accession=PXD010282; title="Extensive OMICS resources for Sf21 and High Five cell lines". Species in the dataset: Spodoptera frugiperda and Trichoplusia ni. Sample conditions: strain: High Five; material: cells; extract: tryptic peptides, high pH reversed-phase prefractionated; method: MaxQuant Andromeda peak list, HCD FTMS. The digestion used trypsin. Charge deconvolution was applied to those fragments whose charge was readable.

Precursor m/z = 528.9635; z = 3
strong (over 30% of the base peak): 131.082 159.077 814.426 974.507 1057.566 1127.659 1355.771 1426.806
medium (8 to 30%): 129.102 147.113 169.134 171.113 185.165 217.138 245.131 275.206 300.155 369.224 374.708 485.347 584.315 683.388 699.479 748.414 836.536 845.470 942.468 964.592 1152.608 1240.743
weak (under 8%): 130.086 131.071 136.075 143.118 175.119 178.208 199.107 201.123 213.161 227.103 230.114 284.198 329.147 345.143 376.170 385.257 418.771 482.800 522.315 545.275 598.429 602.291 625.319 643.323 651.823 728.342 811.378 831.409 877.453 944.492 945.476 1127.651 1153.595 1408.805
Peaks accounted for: 147.11 y1, 275.21 y2, 485.35 y4, 598.43 y5, 699.48 y6, 836.54 y7, 418.77 y7++, 964.59 y9, 482.80 y9++, 1127.66 y10, 1240.74 y11, 1355.77 y12, 1426.81 y13, 159.08 b2, 230.11 b3, 345.14 b4, 129.10 y1-H2O, 130.09 y1-NH3, 1408.81 y13-H2O, 131.08 a2, 300.16 int. ADL, 136.08 immonium Y
Peptide: SAADLYGAHTLPIKK
Confidence: near certain
Could also be: n/a
PTMs: none
Calculated mass: 1583.8671 Da
Precursor error: +1.0 ppm
Explained intensity: 48%
Cleavages seen: 11 of 14
Protein: Serine/arginine repetitive matrix protein 2-like (LOC113508830, A0A7E5X5N9)
Residues: 1138-1152
Taxon: Trichoplusia ni
Observed mass: 1583.869 Da
Order not fixed by the main ion series: S1-A2, G7-A8, P12-I13